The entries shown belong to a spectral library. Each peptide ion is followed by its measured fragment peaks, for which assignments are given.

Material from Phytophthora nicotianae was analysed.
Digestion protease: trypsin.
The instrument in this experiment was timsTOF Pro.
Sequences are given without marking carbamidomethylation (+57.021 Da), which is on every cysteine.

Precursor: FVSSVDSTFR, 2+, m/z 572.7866
[219.151, 1] [a2]
[247.145, 2] [b2]
[348.188, 1]
[437.105, 1]
[455.641, 2]
[458.270, 3]
[477.710, 1]
[490.575, 2]
[491.212, 2]
[499.199, 1]
[499.756, 1]
[525.200, 1]
[535.194, 3]
[539.283, 1]
[553.630, 1]
[557.178, 2]
[559.236, 1]
[565.225, 1]
[625.297, 12] [y5]
[630.298, 2]
[644.374, 2]
[690.283, 1]
[711.451, 1]
[713.363, 2]
[716.395, 2]
[724.369, 6] [y6]
[734.342, 1]
[745.423, 1]
[746.408, 3]
[759.237, 1]
[811.402, 15] [y7]
[854.426, 2]
[860.448, 5]
[862.405, 4]
[881.421, 2]
[886.458, 1]
[897.347, 1]
[898.431, 100] [y8]
[898.532, 2]
[927.280, 1]
[997.501, 11] [y9]
[1000.510, 1]
[1126.550, 13]
Chance of being right: 99%

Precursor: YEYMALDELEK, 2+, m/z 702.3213
[265.126, 15]
[293.119, 23] [b2]
[295.111, 4] [int YM]
[380.148, 2]
[389.233, 5] [y3]
[408.168, 3]
[452.243, 2]
[456.180, 24] [b3]
[477.196, 4]
[504.278, 2]
[511.219, 3]
[518.282, 8] [y4]
[527.220, 2]
[530.261, 3]
[542.294, 2]
[548.301, 2]
[559.220, 4] [a4]
[559.304, 3]
[565.236, 3]
[570.255, 3]
[582.259, 3]
[587.220, 3] [b4]
[609.273, 2]
[612.282, 2] [y10-17^2+]
[620.844, 5]
[631.325, 2]
[633.309, 26] [y5]
[658.256, 2] [b5]
[659.267, 4]
[662.373, 3]
[673.344, 2]
[689.289, 4]
[693.827, 4]
[695.323, 4]
[705.339, 4]
[723.304, 4]
[746.396, 61] [y6]
[771.354, 2]
[802.369, 2]
[810.479, 6]
[817.430, 100] [y7]
[821.306, 4]
[841.420, 2]
[846.485, 6]
[852.344, 3]
[871.521, 3]
[900.488, 2]
[903.356, 2]
[917.486, 3]
[948.476, 66] [y8]
[950.476, 7]
[965.428, 3]
[1014.517, 3]
[1015.419, 2] [b8]
[1017.529, 2]
[1093.600, 12]
[1111.540, 98] [y9]
[1169.529, 3]
[1240.577, 9] [y10]
[1242.590, 5]
[1385.644, 11]
[1388.634, 11]
[1402.809, 23]
[1404.680, 20]
Chance of being right: 99%

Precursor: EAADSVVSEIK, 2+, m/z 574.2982
[260.200, 7] [y2]
[298.147, 5]
[323.137, 8]
[355.172, 6]
[369.145, 13] [b4-18]
[383.198, 5]
[387.151, 5] [b4]
[438.166, 11]
[439.627, 5]
[440.268, 26]
[453.209, 6]
[456.178, 20] [b5-18]
[468.224, 5]
[474.182, 5] [b5]
[476.275, 45] [y4]
[485.312, 7]
[537.231, 19]
[548.771, 7]
[568.898, 15]
[598.399, 14]
[599.270, 12]
[607.285, 10]
[618.261, 5]
[633.201, 5]
[645.324, 8]
[654.311, 10] [b7-18]
[656.342, 7]
[674.411, 56] [y6]
[682.236, 6]
[688.371, 6]
[706.337, 6]
[761.444, 100] [y7]
[771.357, 9]
[788.424, 22]
[791.365, 6]
[816.460, 10]
[835.420, 5]
[858.455, 14] [y8-18]
[871.413, 6]
[876.470, 73] [y8]
[885.507, 8]
[886.462, 15]
[923.452, 14]
[929.498, 5] [y9-18]
[934.447, 5]
[943.482, 8]
[947.510, 87] [y9]
[949.515, 9]
[967.514, 5]
[977.484, 8]
[983.463, 5] [b10-18]
[1017.540, 13]
[1055.520, 7]
[1065.354, 10]
[1111.535, 12]
[1130.570, 13]
[1145.494, 7]
[1146.600, 40]
[1148.106, 7]
[1432.494, 14]
[1450.489, 9]
[1546.600, 5]
[1557.714, 6]
[2001.113, 5]
Chance of being right: 99%

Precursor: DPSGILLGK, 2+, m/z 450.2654
[282.107, 2] [b3-18]
[284.204, 2]
[301.225, 2]
[317.224, 14] [y3]
[344.225, 2] [y7^2+]
[353.214, 3]
[371.232, 12] [int SGIL]
[382.263, 3]
[383.168, 2]
[387.283, 5]
[392.749, 2] [y8^2+]
[393.253, 13]
[402.735, 4]
[413.257, 2]
[414.193, 3]
[420.191, 3]
[428.750, 3]
[430.306, 14] [y4]
[437.187, 2]
[441.768, 3]
[442.246, 6]
[443.219, 4]
[456.318, 3]
[461.270, 5]
[462.769, 3]
[468.287, 7] [int PSGIL]
[470.228, 12] [b5]
[495.303, 5]
[506.261, 8]
[526.801, 4]
[530.293, 2]
[544.402, 2]
[553.347, 4]
[571.296, 2]
[577.376, 3]
[583.315, 4] [b6]
[595.332, 3]
[600.410, 46] [y6]
[610.387, 4]
[656.414, 2]
[657.432, 4]
[665.402, 2]
[669.229, 2]
[669.421, 9] [y7-18]
[679.393, 5]
[687.441, 100] [y7]
[689.453, 11]
[697.427, 10]
[699.341, 6]
[700.403, 3]
[713.451, 3]
[715.472, 2]
[732.397, 2]
[760.402, 2]
[767.432, 3]
[781.405, 4]
[784.493, 12] [y8]
[787.360, 3]
[789.425, 2]
[800.502, 3]
[815.388, 2]
[824.484, 2]
[864.484, 25]
[899.518, 6] [parent]
Chance of being right: 99%

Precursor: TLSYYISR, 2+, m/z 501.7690
[215.145, 1]
[375.241, 3]
[521.290, 2]
[531.353, 1]
[538.300, 13] [y4]
[683.352, 1] [y5-18]
[701.364, 18] [y5]
[708.360, 2]
[709.367, 3]
[770.378, 1] [y6-18]
[771.389, 3]
[787.454, 1]
[788.395, 100] [y6]
[790.407, 1]
[798.380, 1]
[838.407, 1]
[901.480, 3] [y7]
[958.477, 1]
[984.514, 1]
[1002.506, 3]
Chance of being right: 99%